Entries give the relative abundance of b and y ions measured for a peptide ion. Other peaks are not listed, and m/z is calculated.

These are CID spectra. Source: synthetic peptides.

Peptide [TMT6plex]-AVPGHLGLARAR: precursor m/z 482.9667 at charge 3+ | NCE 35
-----
ion 175.119: 180 = y1
ion 201.632: 20 = y3++
ion 237.151: 30 = y4++
ion 246.156: 40 = y2
ion 301.207: 110 = b1
ion 322.204: 50 = y6++
ion 346.208: 1000 = b5++
ion 378.746: 130 = y7++
ion 400.276: 240 = b2
ion 402.257: 330 = y3
ion 431.261: 450 = b7++
ion 447.275: 160 = y8++
ion 473.294: 340 = y4
ion 475.786: 90 = y9++
ion 487.803: 140 = b8++
ion 497.328: 30 = b3
ion 523.321: 80 = b9++
ion 524.312: 240 = y10++
ion 554.350: 790 = b4
ion 573.846: 180 = y11++
ion 586.378: 120 = y5
ion 601.372: 350 = b10++
ion 636.891: 410 = b11++
ion 643.400: 430 = y6
ion 691.409: 160 = b5
ion 756.484: 130 = y7
ion 804.493: 10 = b6
-----

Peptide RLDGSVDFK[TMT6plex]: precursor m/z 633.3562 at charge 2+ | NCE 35
-----
ion 270.192: 40 = b2
ion 369.223: 20 = y4++
ion 376.276: 260 = y1
ion 385.219: 550 = b3
ion 441.250: 10 = y6++
ion 442.241: 30 = b4
ion 445.722: 30 = b8++
ion 498.764: 50 = y7++
ion 523.344: 1000 = y2
ion 529.273: 90 = b5
ion 555.306: 220 = y8++
ion 638.371: 20 = y3
ion 737.440: 40 = y4
ion 743.368: 780 = b7
ion 824.472: 30 = y5
ion 881.493: 560 = y6
ion 890.437: 60 = b8
ion 996.520: 60 = y7
ion 1109.604: 220 = y8
-----

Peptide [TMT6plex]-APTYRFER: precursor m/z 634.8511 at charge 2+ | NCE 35
-----
ion 301.207: 330 = b1
ion 304.162: 20 = y2
ion 409.740: 130 = b5++
ion 451.230: 70 = y3
ion 483.274: 60 = b6++
ion 484.751: 170 = y7++
ion 499.308: 50 = b3
ion 547.795: 1000 = b7++
ion 607.331: 50 = y4
ion 662.371: 50 = b4
ion 770.394: 30 = y5
ion 818.472: 60 = b5
ion 965.541: 40 = b6
ion 968.495: 310 = y7
ion 1094.583: 850 = b7
-----

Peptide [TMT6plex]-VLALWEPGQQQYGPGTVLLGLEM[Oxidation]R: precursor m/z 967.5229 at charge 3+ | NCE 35
-----
ion 322.154: 20 = y2
ion 329.239: 10 = b1
ion 442.323: 30 = b2
ion 451.197: 90 = y3
ion 473.773: 50 = y8++
ion 513.360: 50 = b3
ion 524.297: 20 = y9++
ion 564.281: 50 = y4
ion 601.334: 80 = y11++
ion 621.302: 450 = y5
ion 626.444: 90 = b4
ion 629.845: 90 = y12++
ion 711.376: 60 = y13++
ion 734.387: 210 = y6
ion 775.406: 60 = y14++
ion 812.523: 230 = b5
ion 839.435: 80 = y15++
ion 847.471: 310 = y7
ion 903.464: 130 = y16++
ion 931.975: 350 = y17++
ion 941.566: 1000 = b6
ion 946.539: 400 = y8
ion 980.501: 560 = y18++
ion 1038.619: 20 = b7
ion 1045.023: 70 = y19++
ion 1047.587: 40 = y9
ion 1095.640: 60 = b8
ion 1104.608: 20 = y10
ion 1138.062: 30 = y20++
ion 1194.604: 40 = y21++
ion 1201.661: 160 = y11
ion 1223.699: 90 = b9
ion 1230.123: 10 = y22++
ion 1258.682: 210 = y12
ion 1286.665: 20 = y23++
ion 1351.757: 70 = b10
ion 1421.746: 50 = y13
ion 1479.816: 60 = b11
ion 1549.804: 20 = y14
ion 1642.879: 110 = b12
ion 1699.901: 60 = b13
-----

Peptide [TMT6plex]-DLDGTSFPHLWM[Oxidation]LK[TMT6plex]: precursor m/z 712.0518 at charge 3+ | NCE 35
-----
ion 345.197: 77 = b1
ion 376.276: 333 = y1
ion 411.741: 51 = y4++
ion 489.360: 179 = y2
ion 536.812: 51 = y6++
ion 573.308: 359 = b3
ion 585.339: 410 = y7++
ion 600.298: 1000 = b9++
ion 630.330: 51 = b4
ion 636.395: 256 = y3
ion 656.840: 718 = b10++
ion 658.873: 103 = y8++
ion 702.389: 51 = y9++
ion 731.377: 51 = b5
ion 749.880: 205 = b11++
ion 752.913: 154 = y10++
ion 781.424: 256 = y11++
ion 818.409: 103 = b6
ion 822.474: 461 = y4
ion 823.398: 461 = b12++
ion 879.940: 154 = b13++
ion 895.479: 154 = y13++
ion 935.559: 205 = y5
ion 965.478: 359 = b7
ion 1072.617: 51 = y6
ion 1169.670: 26 = y7
ion 1199.589: 51 = b9
-----

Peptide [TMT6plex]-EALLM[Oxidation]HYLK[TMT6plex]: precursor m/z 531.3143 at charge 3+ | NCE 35
-----
ion 188.642: 30 = y1++
ion 359.213: 30 = b1
ion 376.276: 370 = y1
ion 395.245: 160 = y4++
ion 430.250: 60 = b2
ion 468.762: 70 = y5++
ion 470.760: 380 = b6++
ion 489.360: 1000 = y2
ion 525.304: 50 = y6++
ion 543.334: 130 = b3
ion 552.292: 350 = b7++
ion 581.846: 10 = y7++
ion 608.833: 190 = b8++
ion 617.365: 40 = y8++
ion 652.423: 520 = y3
ion 656.418: 250 = b4
ion 789.482: 120 = y4
ion 803.453: 350 = b5
ion 940.512: 20 = b6
-----

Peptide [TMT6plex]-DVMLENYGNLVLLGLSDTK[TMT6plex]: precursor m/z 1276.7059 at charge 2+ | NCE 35
-----
ion 376.276: 50 = y1
ion 444.266: 160 = b2
ion 477.323: 570 = y2
ion 575.306: 300 = b3
ion 592.350: 100 = y3
ion 644.408: 20 = y10++
ion 679.382: 220 = y4
ion 688.390: 260 = b4
ion 792.466: 170 = y5
ion 817.433: 440 = b5
ion 849.488: 970 = y6
ion 868.493: 20 = y14++
ion 931.476: 450 = b6
ion 962.572: 590 = y7
ion 1075.656: 1000 = y8
ion 1094.539: 510 = b7
ion 1104.611: 10 = y18++
ion 1151.560: 170 = b8
ion 1174.724: 470 = y9
ion 1265.603: 90 = b9
ion 1287.808: 120 = y10
ion 1378.687: 560 = b10
ion 1401.851: 130 = y11
ion 1458.873: 460 = y12
ion 1477.756: 800 = b11
ion 1590.840: 520 = b12
ion 1621.936: 230 = y13
ion 1703.924: 420 = b13
ion 1735.979: 290 = y14
ion 1760.945: 90 = b14
ion 1865.022: 140 = y15
ion 1874.030: 100 = b15
ion 1961.062: 30 = b16
ion 1978.106: 70 = y16
-----

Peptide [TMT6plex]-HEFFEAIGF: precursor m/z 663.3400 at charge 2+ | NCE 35
-----
ion 223.108: 20 = y2
ion 336.192: 50 = y3
ion 395.708: 20 = b4++
ion 407.229: 20 = y4
ion 460.229: 160 = b5++
ion 495.748: 1000 = b6++
ion 496.272: 970 = b2
ion 536.271: 10 = y5
ion 552.290: 640 = b7++
ion 580.801: 420 = b8++
ion 643.340: 30 = b3
ion 790.409: 40 = b4
ion 919.451: 60 = b5
ion 990.488: 240 = b6
ion 1103.572: 30 = b7
-----

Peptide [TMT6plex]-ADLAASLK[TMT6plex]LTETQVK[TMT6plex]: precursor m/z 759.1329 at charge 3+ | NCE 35
-----
ion 301.207: 146 = b1
ion 302.205: 11 = y3++
ion 376.276: 540 = y1
ion 416.234: 1000 = b2
ion 417.250: 112 = y5++
ion 475.344: 416 = y2
ion 529.318: 270 = b3
ion 600.355: 382 = b4
ion 603.403: 236 = y3
ion 614.887: 787 = b8++
ion 671.393: 921 = b5
ion 702.945: 416 = y8++
ion 704.450: 787 = y4
ion 721.953: 596 = b10++
ion 786.474: 596 = b11++
ion 803.003: 247 = y10++
ion 833.493: 315 = y5
ion 836.998: 348 = b12++
ion 838.522: 472 = y11++
ion 871.509: 112 = b7
ion 874.040: 607 = y12++
ion 901.027: 540 = b13++
ion 930.582: 910 = y13++
ion 934.541: 596 = y6
ion 950.561: 393 = b14++
ion 988.096: 270 = y14++
ion 1047.625: 427 = y7
ion 1228.767: 22 = b8
ion 1341.851: 34 = b9
ion 1404.883: 56 = y8
ion 1442.898: 22 = b10
ion 1517.967: 34 = y9
ion 1571.941: 45 = b11
ion 1604.999: 22 = y10
ion 1676.036: 22 = y11
-----

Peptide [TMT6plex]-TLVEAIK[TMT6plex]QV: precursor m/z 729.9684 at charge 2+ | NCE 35
-----
ion 331.218: 220 = b1
ion 444.302: 330 = b2
ion 543.370: 370 = b3
ion 603.403: 380 = y3
ion 607.400: 1000 = b7++
ion 671.429: 910 = b8++
ion 672.413: 570 = b4
ion 716.487: 150 = y4
ion 743.450: 330 = b5
ion 787.524: 430 = y5
ion 856.534: 290 = b6
ion 916.567: 530 = y6
ion 1015.635: 360 = y7
ion 1128.719: 270 = y8
ion 1213.792: 20 = b7
-----